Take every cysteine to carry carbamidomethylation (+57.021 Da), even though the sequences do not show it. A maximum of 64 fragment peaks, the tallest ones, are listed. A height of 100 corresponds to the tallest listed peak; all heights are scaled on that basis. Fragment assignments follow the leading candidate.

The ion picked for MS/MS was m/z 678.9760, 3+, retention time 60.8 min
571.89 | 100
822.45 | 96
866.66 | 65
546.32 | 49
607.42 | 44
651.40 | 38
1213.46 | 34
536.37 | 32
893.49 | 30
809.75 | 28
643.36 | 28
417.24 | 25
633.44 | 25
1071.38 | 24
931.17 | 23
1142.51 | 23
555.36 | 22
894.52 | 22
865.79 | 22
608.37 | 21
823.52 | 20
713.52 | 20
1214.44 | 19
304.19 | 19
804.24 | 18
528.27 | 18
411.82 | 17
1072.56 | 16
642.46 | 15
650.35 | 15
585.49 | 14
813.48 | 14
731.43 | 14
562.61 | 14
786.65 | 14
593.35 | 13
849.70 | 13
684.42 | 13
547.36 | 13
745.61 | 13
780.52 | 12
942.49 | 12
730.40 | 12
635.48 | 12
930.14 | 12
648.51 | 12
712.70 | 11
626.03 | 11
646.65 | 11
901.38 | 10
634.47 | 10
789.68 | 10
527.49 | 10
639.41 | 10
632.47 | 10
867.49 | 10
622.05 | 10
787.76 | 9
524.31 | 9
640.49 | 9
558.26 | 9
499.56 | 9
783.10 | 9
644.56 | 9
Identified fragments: 304.19 y2; 417.24 y3; 546.32 y4; 822.45 y6; 411.82 y6^2; 893.49 y7; 555.36 b5; 684.42 b6; 813.48 b7; 942.49 b8; 1071.38 b9; 536.37 b9^2; 1142.51 b10; 571.89 b10^2; 1213.46 b11; 607.42 b11^2; 745.61 b13^2; 866.66 b15^2; 931.17 b16^2; 528.27 y4-18; 823.52 y6 M+1; 894.52 y7 M+1; 1072.56 b9 M+1; 1214.44 b11 M+1
Proposed peptide: TPQDIEEEEAAFEELER (99%)
Modified residues: none; Elemental formula: C86H131N21O36; Precursor mass error: -0.2 ppm; Cleavages seen: 11 of 16; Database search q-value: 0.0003; From protein: Chorein N-terminal domain-containing protein (TCDM_08064, V5BHK6); Residues: 539-555; Organism: Trypanosoma cruzi; Measured neutral mass: 2033.906 Da; Order not fixed by the main ion series: T1-I5, F12-E13

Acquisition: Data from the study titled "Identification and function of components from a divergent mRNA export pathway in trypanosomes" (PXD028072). Species: Trypanosoma cruzi Dm28c. Sample conditions: strain: Dm28c; treatment: pull-down bait TcSub2. The sample was digested using trypsin. The measurements were made on LTQ Orbitrap XL ETD. Fragment tolerance: 0.5 m/z.